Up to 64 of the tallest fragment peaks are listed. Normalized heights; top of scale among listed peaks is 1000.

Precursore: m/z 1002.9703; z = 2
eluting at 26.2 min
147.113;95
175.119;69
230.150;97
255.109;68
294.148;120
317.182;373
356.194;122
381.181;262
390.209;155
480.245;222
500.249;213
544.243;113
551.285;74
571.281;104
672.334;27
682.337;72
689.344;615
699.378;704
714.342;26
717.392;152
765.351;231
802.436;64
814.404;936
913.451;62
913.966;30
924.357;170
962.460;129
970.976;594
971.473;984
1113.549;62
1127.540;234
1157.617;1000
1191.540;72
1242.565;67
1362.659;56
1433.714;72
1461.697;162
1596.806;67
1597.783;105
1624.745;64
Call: DRVEAKN(+0.98)GLENYAYSM(+15.99)K
Probability correct: 0.99
Chemical formula: C85H133N23O31S; Theoretical neutral mass: 2003.9259 Da; Precursor error: +0.1 ppm; Bonds covered: 9 of 16; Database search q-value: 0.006; Neutral mass: 2003.926 Da; Order not shown by the fragments: D1-E4, G8-E10, N11-A13
Matched peaks:
* 971.473 = precursor-CH4SO(2+) M+1
* 814.404 = b7
* 699.378 = b6
* 970.976 = precursor-CH4SO(2+)
* 317.182 = y3-CH4SO
* 381.181 = y3
* 1127.540 = y10-CH4SO
* 480.245 = y4-CH4SO
* 500.249 = b4
* 1461.697 = b13
* 294.148 = y2
* 544.243 = y4
* 571.281 = b5
* 230.150 = y2-CH4SO
* 147.113 = y1
* 551.285 = y5-CH4SO
* 1191.540 = y10
* 255.109 = b2-NH3
* 1242.565 = y11-CH4SO
* 1624.745 = b14
* 1113.549 = b10
* 714.342 = y6-CH4SO

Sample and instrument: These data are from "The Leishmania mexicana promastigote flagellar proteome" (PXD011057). The origin of the sample is Leishmania mexicana MHOM/GT/2001/U1103. The study defines the protein composition of the Leishmania mexicana promastigote flagellum. Promastigotes were deflagellated by calcium shock and mechanical shearing; isolated flagella and deflagellated cell bodies were each split into detergent-soluble and detergent-insoluble fractions, and the four fractions were compared by label-free spectral index quantitation (SINQ) to find proteins enriched in each. The enzyme used for digestion was trypsin. The data come from Q Exactive.